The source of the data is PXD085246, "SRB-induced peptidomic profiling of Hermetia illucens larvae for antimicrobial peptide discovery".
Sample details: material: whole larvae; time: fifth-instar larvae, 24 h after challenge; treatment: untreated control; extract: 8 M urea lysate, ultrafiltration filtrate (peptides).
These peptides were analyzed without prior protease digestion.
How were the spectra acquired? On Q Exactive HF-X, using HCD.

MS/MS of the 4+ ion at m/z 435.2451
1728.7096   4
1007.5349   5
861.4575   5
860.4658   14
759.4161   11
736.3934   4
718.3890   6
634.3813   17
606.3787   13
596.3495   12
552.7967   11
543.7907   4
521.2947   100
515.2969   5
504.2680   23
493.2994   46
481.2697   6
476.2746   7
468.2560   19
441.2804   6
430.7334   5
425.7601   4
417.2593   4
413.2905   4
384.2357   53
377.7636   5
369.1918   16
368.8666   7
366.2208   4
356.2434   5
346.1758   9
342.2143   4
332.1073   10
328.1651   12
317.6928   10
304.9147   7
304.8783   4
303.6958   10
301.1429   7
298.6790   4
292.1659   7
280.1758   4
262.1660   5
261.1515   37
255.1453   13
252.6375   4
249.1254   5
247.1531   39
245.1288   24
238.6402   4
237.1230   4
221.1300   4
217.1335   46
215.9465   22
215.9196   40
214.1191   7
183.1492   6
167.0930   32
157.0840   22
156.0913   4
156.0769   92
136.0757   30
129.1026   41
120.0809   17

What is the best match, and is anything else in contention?
RLNHLPFTYKVNVH
Confidence in the match: confident

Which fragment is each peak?
| m/z | ion |
|---|---|
| 521.2947 | b4 |
| 156.0769 | y1 |
| 384.2357 | b3 |
| 493.2994 | a4 |
| 217.1335 | int(PF-CO) |
| 261.1515 | b4^2 |
| 136.0757 | immonium Y |
| 245.1288 | int(PF) |
| 504.2680 | y8^2 |
| 468.2560 | y4 |
| 634.3813 | b5 |
| 120.0809 | immonium F |
| 369.1918 | y3 |
| 860.4658 | y7 |
| 255.1453 | y2 |
| 596.3495 | y5 |
| 328.1651 | int(PFT-H2O) |
| 759.4161 | y6 |
| 552.7967 | y9^2 |
| 317.6928 | b5^2 |
| 346.1758 | int(PFT) |
| 214.1191 | int(VN) |
| 368.8666 | y9^3 |
| 292.1659 | int(YK) |
| 441.2804 | int(KVNV) |
| 481.2697 | b8-H2O^2 |
| 249.1254 | int(FT) |
| 430.7334 | y7^2 |
| 356.2434 | a3 |
| 1007.5349 | y8 |
| 252.6375 | b4-NH3^2 |
| 366.2208 | b6^2 |
| 298.6790 | y5^2 |
| 543.7907 | y9-H2O^2 |
| 342.2143 | int(KVN) |
| 221.1300 | int(FT-CO) |

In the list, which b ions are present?
b3, b4, b5 and b6.

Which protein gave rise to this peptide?
Uncharacterized protein (HERILL_LOCUS7955, A0A7R8UQI8), residues 509 to 522.

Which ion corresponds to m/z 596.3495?
At m/z 596.3495: y5, corresponding to the last 5 residues (KVNVH), charge 1+.